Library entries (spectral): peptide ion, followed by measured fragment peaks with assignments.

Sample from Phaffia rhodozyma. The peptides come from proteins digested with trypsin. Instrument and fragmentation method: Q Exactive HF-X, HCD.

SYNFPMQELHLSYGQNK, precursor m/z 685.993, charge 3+
> 120.081  0.17 (imm. F)
> 129.102  0.08 (y1-H2O)
> 136.076  0.12 (imm. Y)
> 159.076  0.07
> 187.144  0.15
> 201.105  0.07
> 215.139  0.07
> 221.128  0.81
> 223.107  0.90 (a2)
> 234.123  0.23
> 249.123  0.69
> 251.102  0.25 (b2)
> 261.155  0.08 (y2)
> 272.171  0.19
> 320.160  0.30
> 357.159  0.07 (internal PMQ)
> 365.145  0.19 (b3)
> 389.181  0.10
> 400.266  0.14
> 407.192  0.12
> 431.086  0.09
> 446.236  0.08 (y4)
> 483.310  0.53
> 486.201  0.07 (internal PMQE)
> 513.350  0.10
> 526.826  0.33
> 562.345  0.21
> 626.434  0.15
> 677.399  0.09
> 696.331  0.15 (y6)
> 755.477  0.17
> 772.879  0.47 (y13++)
> 809.415  0.10 (y7)
> 846.413  0.09 (y14++)
> 868.561  0.08
> 946.474  0.14 (y8)
> 965.614  1.00
> 1052.646  0.32
> 1123.683  0.52
> 1156.576  0.08
Probability correct: 99%

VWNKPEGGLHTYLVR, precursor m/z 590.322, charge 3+
> 110.071  0.21 (imm. H)
> 120.081  0.09
> 127.087  0.40
> 129.102  0.32
> 136.076  0.29 (imm. Y)
> 159.092  0.19 (imm. W)
> 175.119  0.29 (y1)
> 183.113  0.18
> 187.087  0.22
> 201.123  0.78
> 209.092  0.16
> 211.108  0.13
> 226.118  0.24
> 229.118  0.39
> 232.140  0.14
> 243.145  0.23
> 258.160  0.30 (a2)
> 286.155  0.31 (b2)
> 316.150  0.09
> 324.192  0.14
> 328.139  0.16
> 361.183  0.20
> 394.724  0.10 (y6++)
> 508.288  0.16 (y9++)
> 524.246  0.33
> 550.334  0.13 (y4)
> 557.298  0.12 (y14+++)
> 612.329  0.17 (y11-H2O++)
> 621.335  0.95 (y11++)
> 637.329  0.31
> 651.383  0.27 (y5)
> 685.382  0.17 (y12++)
> 742.404  0.18 (y13++)
> 752.357  0.32
> 788.441  0.16 (y6)
> 839.389  1.00
> 858.452  0.11
> 952.472  0.65
> 1015.574  0.09 (y9)
> 1241.665  0.30 (y11)
Probability correct: 99%

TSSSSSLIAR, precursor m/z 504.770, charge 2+
> 110.072  0.11
> 126.091  0.16
> 129.102  0.10
> 149.045  0.21
> 161.092  0.35 (a2)
> 167.055  0.69
> 168.054  0.10
> 169.052  0.13
> 171.076  0.14 (b2-H2O)
> 175.119  0.24 (y1)
> 183.113  0.14
> 186.087  0.12
> 189.087  0.26 (b2)
> 211.108  0.11
> 228.134  0.50
> 239.095  0.14
> 299.062  0.95
> 299.158  0.12
> 299.172  0.11
> 301.058  0.74
> 344.976  0.15
> 345.976  0.18
> 346.973  0.22
> 359.028  0.12
> 359.240  0.11 (y3)
> 361.026  0.19
> 415.036  0.10
> 416.037  0.16
> 417.034  0.47
> 418.995  0.51
> 530.305  0.17
> 559.356  0.19 (y5)
> 597.310  1.00
> 646.388  0.25 (y6)
> 711.353  0.31
> 733.420  0.26 (y7)
> 782.390  0.48
> 820.452  0.60 (y8)
> 896.432  0.13
> 907.399  0.15
Probability correct: 99%